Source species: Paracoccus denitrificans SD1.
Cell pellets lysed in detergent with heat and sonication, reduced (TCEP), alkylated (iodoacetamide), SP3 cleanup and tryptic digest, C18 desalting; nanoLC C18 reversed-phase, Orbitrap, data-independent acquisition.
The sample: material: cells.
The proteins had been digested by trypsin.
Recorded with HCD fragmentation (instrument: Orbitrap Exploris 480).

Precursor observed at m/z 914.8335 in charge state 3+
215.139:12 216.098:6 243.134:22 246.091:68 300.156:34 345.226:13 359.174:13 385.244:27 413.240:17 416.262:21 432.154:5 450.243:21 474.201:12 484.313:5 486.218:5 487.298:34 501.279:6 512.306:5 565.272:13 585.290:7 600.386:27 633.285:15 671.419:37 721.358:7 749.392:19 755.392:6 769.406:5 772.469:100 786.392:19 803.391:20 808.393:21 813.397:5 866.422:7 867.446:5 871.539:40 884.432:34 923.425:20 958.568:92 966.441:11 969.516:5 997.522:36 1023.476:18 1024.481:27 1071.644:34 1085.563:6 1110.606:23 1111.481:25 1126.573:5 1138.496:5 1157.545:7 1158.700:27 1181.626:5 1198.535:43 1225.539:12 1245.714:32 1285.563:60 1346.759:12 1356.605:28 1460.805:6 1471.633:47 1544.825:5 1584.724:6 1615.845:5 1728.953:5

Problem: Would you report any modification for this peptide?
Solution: The answer is no.

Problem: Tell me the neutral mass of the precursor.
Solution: By the relation M = (m/z − 1.00728) × 3, M is 2741.479 Da.

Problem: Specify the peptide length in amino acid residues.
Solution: The peptide has 28 residues.

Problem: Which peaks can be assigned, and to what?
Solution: y8 (772.469), y10 (958.568), y9 (871.539), y7 (671.419), b10 (997.522), b9 (884.432), b3 (300.156), y5 (487.298), y11 (1071.644), y13 (1245.714), y6 (600.386), a4 (385.244), b11 (1110.606), b2 (243.134), y4 (416.262), b4 (413.240), y3 (345.226), a2 (215.139), y14 (1346.759), b9-H2O (866.422), internal TN (216.098), y15 (1460.805), b5 (512.306), a5 (484.313), y18-NH3 (1728.953), b12 (1181.626), y17-NH3 (1615.845), y16-NH3 (1544.825), b8 (813.397)

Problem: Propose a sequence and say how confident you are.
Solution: LEGIVDDAAILATNTSSLSVTAIAAGLR, probability 99%

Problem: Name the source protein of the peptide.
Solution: 3-hydroxyacyl-CoA dehydrogenase (Pden_0197, A1AYG9), residues 108 to 135.